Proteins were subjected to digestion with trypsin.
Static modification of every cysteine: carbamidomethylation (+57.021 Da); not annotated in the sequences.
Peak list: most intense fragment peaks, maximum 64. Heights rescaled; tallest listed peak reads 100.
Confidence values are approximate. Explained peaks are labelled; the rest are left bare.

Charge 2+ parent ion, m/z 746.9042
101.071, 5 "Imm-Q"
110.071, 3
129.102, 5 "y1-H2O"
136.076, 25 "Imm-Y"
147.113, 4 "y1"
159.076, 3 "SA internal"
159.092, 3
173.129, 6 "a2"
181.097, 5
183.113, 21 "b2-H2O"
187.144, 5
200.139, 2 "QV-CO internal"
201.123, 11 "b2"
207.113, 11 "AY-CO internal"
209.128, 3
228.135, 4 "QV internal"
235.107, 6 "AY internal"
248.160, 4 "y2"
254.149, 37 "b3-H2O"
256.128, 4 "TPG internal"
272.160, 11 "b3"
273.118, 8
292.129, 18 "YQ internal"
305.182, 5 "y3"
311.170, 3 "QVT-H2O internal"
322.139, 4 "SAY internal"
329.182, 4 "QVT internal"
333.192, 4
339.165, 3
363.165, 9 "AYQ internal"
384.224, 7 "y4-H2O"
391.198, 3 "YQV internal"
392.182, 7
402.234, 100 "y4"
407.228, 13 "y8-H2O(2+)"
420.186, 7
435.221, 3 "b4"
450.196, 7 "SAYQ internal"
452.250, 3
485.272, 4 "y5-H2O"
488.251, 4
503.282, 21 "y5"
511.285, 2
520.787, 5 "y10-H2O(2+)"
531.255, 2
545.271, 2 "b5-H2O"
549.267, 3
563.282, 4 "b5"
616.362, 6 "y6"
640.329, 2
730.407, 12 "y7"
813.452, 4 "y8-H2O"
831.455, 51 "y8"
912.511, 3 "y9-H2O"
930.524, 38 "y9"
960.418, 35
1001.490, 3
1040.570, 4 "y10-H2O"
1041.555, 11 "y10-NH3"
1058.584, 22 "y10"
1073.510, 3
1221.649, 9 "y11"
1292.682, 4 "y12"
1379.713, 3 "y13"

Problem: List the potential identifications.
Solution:
1. LSAYQVTNLTPGTK (99%)

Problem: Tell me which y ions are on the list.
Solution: y1, y2, y3, y4, y5, y6, y7, y8, y9, y10, y11, y12 and y13.

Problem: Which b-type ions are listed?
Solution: b2, b3, b4 and b5.

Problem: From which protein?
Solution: Uroplakin-2 (Upk2, P38575), residues 101 to 114.

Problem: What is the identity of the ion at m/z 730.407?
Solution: m/z 730.407 = y7; the last 7 residues (NLTPGTK), charge 1+.